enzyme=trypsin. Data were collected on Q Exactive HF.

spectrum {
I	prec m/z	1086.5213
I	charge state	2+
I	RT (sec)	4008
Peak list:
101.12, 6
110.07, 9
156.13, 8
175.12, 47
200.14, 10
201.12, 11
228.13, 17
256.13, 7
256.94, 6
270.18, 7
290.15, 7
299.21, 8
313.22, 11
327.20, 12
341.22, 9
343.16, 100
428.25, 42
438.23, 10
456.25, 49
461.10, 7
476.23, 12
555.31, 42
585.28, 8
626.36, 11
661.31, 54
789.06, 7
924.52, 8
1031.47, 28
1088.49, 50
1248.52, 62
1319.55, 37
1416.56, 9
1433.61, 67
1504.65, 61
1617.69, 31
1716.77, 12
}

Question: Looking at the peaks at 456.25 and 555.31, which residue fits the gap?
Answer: The difference is 99.06, which corresponds to valine (V), residue mass 99.07.

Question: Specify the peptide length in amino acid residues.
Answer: It has 20 residues.

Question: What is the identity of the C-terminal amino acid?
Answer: Arginine, i.e. R.

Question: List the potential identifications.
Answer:
1) DLGGIVLANAC(+57.02)GPC(+57.02)IGQWDR [very high]

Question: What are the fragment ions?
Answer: 175.12: y1+ | 201.12: a2+ | 228.13: internal LGG | 270.18: internal GIV | 290.15: y2+ | 327.20: internal GGIV | 341.22: internal LGGI | 343.16: b4+ | 428.25: a5+ | 438.23: b5-H2O+ | 456.25: b5+ | 476.23: y3+ | 555.31: b6+ | 661.31: y5+ | 924.52: b10+ | 1031.47: y8+ | 1088.49: y9+ | 1248.52: y10+ | 1319.55: y11+ | 1416.56: y12-NH3+ | 1433.61: y12+ | 1504.65: y13+

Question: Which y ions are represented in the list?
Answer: y1, y2, y3, y5, y8, y9, y10, y11, y12 and y13.

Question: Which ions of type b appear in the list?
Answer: b4, b5, b6 and b10.